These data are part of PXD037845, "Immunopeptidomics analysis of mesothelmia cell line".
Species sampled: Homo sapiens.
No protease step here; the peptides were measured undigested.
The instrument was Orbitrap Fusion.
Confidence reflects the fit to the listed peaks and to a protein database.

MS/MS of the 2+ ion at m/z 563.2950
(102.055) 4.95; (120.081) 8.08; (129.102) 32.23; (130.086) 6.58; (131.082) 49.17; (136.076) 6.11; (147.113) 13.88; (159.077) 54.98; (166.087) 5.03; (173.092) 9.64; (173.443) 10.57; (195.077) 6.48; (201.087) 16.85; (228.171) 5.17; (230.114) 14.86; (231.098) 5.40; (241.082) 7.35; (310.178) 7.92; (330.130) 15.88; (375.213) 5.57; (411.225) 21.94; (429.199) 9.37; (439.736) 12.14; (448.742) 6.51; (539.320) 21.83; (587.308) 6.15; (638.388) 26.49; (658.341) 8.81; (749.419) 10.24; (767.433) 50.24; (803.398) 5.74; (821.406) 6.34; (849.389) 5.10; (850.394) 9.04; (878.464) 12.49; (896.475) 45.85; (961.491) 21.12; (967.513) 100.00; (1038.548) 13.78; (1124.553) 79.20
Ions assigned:
102.055 → E immonium
129.102 → y1-H2O
130.086 → y1-NH3
131.082 → a2
136.076 → Y immonium
147.113 → y1
159.077 → b2
173.092 → internal-AE-CO
201.087 → internal-AE
228.171 → internal-VK
230.114 → b3
310.178 → y2
330.130 → internal-AEE
375.213 → y6-H2O++
411.225 → y3
429.199 → internal-AEEV
439.736 → y7-H2O++
448.742 → y7++
539.320 → y4
638.388 → y5
749.419 → y6-H2O
767.433 → y6
878.464 → y7-H2O
896.475 → y7
967.513 → y8
1038.548 → y9
Peptide matches:
* SAAEEVKTYK - near certain, 99%
Modifications: none; Formula: C49H80N12O18; Calculated mass: 1124.5714 Da; Precursor error: +3.6 ppm; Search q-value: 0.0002; Protein match: Transport and Golgi organization protein 1 homolog (MIA3, Q5JRA6); Location: 1561-1570; Precursor neutral mass: 1124.575 Da